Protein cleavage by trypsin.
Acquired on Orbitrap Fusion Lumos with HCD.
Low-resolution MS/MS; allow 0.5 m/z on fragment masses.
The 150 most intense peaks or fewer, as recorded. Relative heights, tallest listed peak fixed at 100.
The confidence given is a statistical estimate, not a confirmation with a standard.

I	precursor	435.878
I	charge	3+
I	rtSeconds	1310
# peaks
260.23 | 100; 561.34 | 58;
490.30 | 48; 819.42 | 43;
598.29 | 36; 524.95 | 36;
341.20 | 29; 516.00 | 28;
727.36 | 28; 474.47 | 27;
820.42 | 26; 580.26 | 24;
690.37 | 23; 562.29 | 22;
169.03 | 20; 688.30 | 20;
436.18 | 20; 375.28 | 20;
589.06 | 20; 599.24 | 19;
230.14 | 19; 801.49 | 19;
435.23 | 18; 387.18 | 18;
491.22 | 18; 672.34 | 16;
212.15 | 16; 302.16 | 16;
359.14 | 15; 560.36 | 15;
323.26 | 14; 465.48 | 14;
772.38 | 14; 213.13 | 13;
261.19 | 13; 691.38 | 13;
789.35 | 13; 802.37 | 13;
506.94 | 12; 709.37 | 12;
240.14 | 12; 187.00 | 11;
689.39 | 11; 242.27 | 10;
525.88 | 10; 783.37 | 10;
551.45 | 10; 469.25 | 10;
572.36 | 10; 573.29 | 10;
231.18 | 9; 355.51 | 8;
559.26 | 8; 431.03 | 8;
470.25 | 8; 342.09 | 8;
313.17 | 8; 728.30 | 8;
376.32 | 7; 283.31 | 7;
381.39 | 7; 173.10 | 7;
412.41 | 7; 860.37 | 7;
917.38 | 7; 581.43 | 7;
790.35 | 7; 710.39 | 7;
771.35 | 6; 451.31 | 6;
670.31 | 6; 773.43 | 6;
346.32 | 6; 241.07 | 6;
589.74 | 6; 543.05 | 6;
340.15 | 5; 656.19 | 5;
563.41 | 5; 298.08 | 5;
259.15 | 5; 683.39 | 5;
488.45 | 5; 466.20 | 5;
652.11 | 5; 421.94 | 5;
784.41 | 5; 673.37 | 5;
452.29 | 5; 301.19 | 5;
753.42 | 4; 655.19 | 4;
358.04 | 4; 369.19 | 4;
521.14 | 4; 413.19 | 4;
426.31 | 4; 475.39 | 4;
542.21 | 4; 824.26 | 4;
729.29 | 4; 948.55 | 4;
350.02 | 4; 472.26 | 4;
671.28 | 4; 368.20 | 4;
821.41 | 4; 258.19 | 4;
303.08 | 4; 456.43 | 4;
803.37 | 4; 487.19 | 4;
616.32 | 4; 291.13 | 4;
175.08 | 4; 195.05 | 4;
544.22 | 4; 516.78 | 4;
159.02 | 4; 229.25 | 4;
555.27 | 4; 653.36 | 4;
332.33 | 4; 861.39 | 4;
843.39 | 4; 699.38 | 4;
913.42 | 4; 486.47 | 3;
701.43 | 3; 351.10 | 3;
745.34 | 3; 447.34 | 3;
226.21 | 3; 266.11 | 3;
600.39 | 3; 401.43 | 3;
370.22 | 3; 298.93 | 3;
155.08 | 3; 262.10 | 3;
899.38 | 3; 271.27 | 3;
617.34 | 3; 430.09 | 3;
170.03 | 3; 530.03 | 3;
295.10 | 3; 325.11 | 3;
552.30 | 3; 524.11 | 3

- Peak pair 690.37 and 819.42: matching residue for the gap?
  For a gap of 129.05, the match is glutamate (E), with residue mass 129.04.

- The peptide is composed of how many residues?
  12 residues in total.

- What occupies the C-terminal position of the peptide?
  K = lysine.

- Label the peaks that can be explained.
  a(3) 230.14
b(3)-H2O 240.14
y(2)-H2O 242.27
b(3) 258.19
y(2) 260.23
b(4)-H2O 341.20
b(4) 359.14
y(3) 375.28
y(3) 13C 376.32
b(5)-H2O 469.25
y(8)²⁺ 474.47
y(4) 490.30
y(4) 13C 491.22
y(9)²⁺ 524.95
y(10)²⁺ 560.36
y(5) 561.34
y(5) 13C 562.29
b(11)²⁺ 580.26
y(11)²⁺ 589.06
b(6)-H2O 598.29
b(6)-H2O 13C 599.24
b(6) 616.32
y(6) 690.37
y(6) 13C 691.38
b(7)-H2O 727.36
b(7) 745.34
y(7) 819.42
y(7) 13C 820.42

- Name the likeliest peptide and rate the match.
  EGATKEEADDIK [secure]

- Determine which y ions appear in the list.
  y2, y3, y4, y5, y6, y7, y8, y9, y10 and y11.